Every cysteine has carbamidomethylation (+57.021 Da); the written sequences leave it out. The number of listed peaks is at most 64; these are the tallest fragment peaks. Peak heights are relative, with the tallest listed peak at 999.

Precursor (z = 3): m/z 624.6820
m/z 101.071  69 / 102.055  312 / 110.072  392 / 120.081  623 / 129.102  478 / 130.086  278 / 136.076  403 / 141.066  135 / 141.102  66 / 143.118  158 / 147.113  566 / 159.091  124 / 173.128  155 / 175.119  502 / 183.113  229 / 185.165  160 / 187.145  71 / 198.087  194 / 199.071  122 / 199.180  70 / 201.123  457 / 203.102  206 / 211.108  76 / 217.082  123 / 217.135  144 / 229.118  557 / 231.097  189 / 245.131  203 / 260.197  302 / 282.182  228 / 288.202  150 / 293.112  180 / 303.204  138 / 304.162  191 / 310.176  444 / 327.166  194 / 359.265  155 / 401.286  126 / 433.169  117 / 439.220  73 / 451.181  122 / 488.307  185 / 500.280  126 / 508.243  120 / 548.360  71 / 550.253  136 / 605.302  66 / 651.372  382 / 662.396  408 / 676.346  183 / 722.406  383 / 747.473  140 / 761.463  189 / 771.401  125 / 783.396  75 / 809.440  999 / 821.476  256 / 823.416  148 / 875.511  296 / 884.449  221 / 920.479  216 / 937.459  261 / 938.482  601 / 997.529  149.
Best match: TELRPGETLNVNFLLR
Assignment confidence: firm
Modified residues: none
Elemental formula: C83H138N24O25
Calculated monoisotopic mass: 1871.0265 Da
Precursor error: -1.2 ppm
Explained intensity: 26%
Cleavages seen: 11 of 15
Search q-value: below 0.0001
Protein match: Complement C3 (C3, P01024)
Position in protein: 463-478
Species: Homo sapiens
Precursor neutral mass: 1871.024 Da
Residues the ladder does not order: T1-E2, L3-R4, P5-E7
Assignments: 175.119: y1, 288.202: y2, 401.286: y3, 548.360: y4, 662.396: y5, 761.463: y6, 875.511: y7, 821.476: y14++, 231.097: b2, 500.280: b4, 783.396: b7, 884.449: b8, 997.529: b9, 203.102: a2, 102.055: imm(E), 120.081: imm(F)

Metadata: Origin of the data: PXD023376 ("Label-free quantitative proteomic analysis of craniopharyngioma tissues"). The material is from Homo sapiens. The sample: material: tumor tissue; clinical group: adamantinomatous craniopharyngioma. Digest: trypsin. Acquisition details: instrument Q Exactive Plus, fragmentation HCD.